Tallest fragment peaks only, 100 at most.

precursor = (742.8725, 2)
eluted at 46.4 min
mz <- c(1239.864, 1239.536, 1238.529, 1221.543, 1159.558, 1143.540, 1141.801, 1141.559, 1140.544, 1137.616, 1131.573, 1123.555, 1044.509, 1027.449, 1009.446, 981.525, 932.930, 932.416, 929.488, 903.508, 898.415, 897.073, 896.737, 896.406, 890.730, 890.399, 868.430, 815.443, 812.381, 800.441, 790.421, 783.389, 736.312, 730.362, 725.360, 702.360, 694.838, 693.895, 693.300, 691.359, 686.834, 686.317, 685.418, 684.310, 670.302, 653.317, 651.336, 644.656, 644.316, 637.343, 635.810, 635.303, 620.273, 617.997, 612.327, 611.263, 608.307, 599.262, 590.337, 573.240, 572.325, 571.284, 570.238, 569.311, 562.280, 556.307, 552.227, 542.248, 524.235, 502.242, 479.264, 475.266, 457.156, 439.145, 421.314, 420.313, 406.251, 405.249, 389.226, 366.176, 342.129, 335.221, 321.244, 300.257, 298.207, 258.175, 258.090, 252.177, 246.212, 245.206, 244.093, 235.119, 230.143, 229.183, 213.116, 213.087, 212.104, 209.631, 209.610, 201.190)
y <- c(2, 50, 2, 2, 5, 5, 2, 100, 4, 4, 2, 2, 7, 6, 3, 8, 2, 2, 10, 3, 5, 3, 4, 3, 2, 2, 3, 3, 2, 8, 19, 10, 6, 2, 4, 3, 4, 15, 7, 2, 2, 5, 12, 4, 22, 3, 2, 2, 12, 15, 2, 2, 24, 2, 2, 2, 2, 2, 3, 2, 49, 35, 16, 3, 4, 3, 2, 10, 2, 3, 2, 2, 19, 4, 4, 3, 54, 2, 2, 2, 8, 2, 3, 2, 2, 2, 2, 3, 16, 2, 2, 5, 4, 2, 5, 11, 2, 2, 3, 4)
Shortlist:
  IK[Label:2H(4)]PDEDLPS[Phospho]PGAR[Label:13C(6)] [99%]
Modified residues: a SILAC label on K2, phosphorylation on S9 and a heavy SILAC label on R13 | Formula: C54[13C]6H96[2H]4N17O24P | Monoisotopic mass: 1483.7317 Da | Precursor error: -0.9 ppm | Bonds covered: 7 of 12 | Protein: Transcriptional activator GLI3 (GLI3, P10071) | Residues: 437-449 | Taxon: Homo sapiens | Measured neutral mass: 1483.730 Da | Order not shown by the fragments: I1-K2, P3-D4, P8-S9, P10-G11, A12-R13
Annotated peaks: 1141.559 y11-H3PO4+; 406.251 y4+; 1239.536 y11+; 572.325 y6-H3PO4+; 571.284 y11-H3PO4++; 620.273 y11++; 670.302 y6+; 457.156 int(PDED); 246.212 b2+; 570.238 int(PDEDL); 637.343 y12-H3PO4++; 685.418 y7-H3PO4+; 213.087 int(PD); 783.389 y7+; 929.488 y9-H3PO4+; 342.129 int(PDE); 981.525 b9-H3PO4+; 800.441 y8-H3PO4+; 1044.509 y10-H3PO4+; 1027.449 y9+; 898.415 y8+; 1009.446 y9-H2O+; 815.443 b7+; 702.360 b6+; 252.177 y2+; 229.183 b2-NH3+; 611.263 y11-H2O++; 475.266 y5-H3PO4+; 389.226 y4-NH3+

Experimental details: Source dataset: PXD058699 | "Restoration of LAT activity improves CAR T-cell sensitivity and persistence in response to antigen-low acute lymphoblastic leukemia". Sampled organism(s): Homo sapiens. Recorded for this sample: strain: Jurkat (CD22BBz CAR clone) co-incubated with NALM6; material: cells; time: 15 min co-incubation; extract: phosphopeptides (TiO2 and Fe-NTA enrichment); fraction: high pH fraction 5. Digestion of the proteins employed trypsin. Precursors were fragmented using HCD; instrument: Q Exactive HF-X.